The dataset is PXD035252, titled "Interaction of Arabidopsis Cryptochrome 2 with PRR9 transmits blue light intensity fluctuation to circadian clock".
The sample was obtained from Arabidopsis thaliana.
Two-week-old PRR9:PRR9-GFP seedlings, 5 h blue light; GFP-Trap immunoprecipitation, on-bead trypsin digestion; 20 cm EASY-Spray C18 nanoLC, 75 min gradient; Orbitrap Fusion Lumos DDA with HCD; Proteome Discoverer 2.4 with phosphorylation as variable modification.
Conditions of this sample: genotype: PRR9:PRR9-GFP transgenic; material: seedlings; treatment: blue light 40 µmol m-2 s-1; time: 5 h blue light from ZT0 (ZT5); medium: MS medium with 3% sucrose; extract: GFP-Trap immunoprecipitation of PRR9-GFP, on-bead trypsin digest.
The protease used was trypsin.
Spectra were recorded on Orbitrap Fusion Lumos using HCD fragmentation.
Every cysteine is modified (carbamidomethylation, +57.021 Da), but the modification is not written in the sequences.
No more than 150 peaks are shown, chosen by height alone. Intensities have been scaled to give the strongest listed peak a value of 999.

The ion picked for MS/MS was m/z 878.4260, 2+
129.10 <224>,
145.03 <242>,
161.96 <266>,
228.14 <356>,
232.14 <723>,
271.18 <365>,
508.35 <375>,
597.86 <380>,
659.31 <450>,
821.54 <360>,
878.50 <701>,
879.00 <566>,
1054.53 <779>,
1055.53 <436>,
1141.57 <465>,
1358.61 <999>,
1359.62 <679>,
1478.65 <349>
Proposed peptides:
- GIGAVGCSPNALAGSPDGR: 0.90
Chemical formula: C71H118N24O26S | Monoisotopic mass: 1754.8370 Da | Precursor error: +0.3 ppm | Bonds covered: 6 of 18 | Observed mass: 1754.837 Da | Stretches of unproven order: G1-G3, A4-V5, G6-C7, P9-L12, A13-D17, G18-R19
Assignments:
  228.14 b3
  232.14 y2
  659.31 y7
  1054.53 y11
  1055.53 y11 iso1
  1141.57 y12
  1358.61 y14
  1359.62 y14 iso1